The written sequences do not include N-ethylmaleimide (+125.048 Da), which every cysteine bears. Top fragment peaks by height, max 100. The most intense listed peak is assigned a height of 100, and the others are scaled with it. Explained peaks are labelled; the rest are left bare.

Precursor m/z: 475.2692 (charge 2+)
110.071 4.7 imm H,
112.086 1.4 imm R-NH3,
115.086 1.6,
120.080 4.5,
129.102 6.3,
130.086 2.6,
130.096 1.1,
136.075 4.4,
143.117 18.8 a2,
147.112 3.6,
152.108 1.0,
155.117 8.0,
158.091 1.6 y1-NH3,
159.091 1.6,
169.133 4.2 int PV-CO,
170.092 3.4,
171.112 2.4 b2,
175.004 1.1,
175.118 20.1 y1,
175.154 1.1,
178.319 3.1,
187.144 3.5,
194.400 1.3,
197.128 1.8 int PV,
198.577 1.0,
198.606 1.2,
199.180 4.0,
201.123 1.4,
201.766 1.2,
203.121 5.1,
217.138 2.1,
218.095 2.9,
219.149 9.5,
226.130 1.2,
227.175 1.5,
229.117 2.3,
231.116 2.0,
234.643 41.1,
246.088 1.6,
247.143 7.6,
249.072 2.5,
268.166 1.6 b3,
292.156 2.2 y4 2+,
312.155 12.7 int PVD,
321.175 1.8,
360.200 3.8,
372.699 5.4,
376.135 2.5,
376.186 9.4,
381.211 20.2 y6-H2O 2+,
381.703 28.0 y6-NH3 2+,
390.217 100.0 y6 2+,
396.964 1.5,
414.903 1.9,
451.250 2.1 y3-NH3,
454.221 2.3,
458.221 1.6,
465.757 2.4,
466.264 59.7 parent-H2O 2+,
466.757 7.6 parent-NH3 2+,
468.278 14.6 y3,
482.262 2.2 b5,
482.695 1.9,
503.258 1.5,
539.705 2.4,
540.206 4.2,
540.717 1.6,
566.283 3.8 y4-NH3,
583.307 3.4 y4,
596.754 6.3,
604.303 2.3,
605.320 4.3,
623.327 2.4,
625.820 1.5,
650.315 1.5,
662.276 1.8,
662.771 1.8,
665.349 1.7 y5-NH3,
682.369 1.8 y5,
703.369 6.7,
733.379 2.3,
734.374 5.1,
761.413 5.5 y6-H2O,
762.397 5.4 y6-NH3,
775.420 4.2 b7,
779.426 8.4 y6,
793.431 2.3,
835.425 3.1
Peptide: GIPVDHRR
P(correct): 95%
Elemental formula: C40H68N16O11
Calculated mass: 948.5253 Da
Precursor error: -1.6 ppm
Share of listed intensity explained: 60%
Backbone bonds with an ion: 5 of 7
Residues the ladder does not order: G1-I2, H6-R7

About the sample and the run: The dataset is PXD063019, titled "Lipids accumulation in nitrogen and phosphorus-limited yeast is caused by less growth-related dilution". The study covers Yarrowia lipolytica and Rhodotorula toruloides. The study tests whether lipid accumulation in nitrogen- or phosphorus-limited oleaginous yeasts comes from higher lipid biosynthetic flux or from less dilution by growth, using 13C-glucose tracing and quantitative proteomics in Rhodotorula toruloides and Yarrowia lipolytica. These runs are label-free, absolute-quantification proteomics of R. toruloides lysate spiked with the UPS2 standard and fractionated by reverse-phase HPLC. Experimental condition: strain: IFO0880; material: cells; method: label-free data-dependent acquisition, Orbitrap Fusion Lumos. Digestion of the proteins employed trypsin. Peptide fragmentation: HCD.